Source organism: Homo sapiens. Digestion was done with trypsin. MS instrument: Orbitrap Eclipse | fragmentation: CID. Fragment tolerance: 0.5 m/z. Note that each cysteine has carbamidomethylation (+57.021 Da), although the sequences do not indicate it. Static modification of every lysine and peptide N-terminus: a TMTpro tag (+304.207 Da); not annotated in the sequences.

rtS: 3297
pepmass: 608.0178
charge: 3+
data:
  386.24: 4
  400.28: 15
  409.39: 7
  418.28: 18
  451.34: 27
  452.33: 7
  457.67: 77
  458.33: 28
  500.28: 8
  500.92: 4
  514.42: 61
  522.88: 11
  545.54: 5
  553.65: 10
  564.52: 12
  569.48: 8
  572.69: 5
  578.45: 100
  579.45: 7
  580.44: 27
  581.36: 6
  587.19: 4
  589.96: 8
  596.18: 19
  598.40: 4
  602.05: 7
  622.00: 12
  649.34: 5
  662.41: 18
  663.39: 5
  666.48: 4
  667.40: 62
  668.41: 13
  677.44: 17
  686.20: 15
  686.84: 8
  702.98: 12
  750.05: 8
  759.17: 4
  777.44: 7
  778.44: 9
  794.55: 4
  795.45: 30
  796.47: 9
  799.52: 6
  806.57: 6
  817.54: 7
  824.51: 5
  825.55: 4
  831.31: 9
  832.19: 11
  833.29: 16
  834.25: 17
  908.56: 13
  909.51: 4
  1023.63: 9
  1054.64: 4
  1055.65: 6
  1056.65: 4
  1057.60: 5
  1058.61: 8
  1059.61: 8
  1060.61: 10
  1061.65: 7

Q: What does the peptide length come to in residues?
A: Length: 10 residues.

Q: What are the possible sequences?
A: IPFHDLQSEK
Confidence: secure

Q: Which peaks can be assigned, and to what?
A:
400.28 → b4²⁺
418.28 → b1
451.34 → y1
452.33 → y1 M+1
457.67 → b5²⁺
514.42 → b6²⁺
569.48 → b7-H2O²⁺
578.45 → b7²⁺
580.44 → y2
581.36 → y2 M+1
622.00 → b8²⁺
649.34 → y3-H2O
662.41 → b3
663.39 → b3 M+1
667.40 → y3
668.41 → y3 M+1
677.44 → b9-H2O²⁺
702.98 → y9²⁺
777.44 → y4-H2O
778.44 → y4-NH3
795.45 → y4
796.47 → y4 M+1
799.52 → b4
908.56 → y5
909.51 → y5 M+1
1023.63 → y6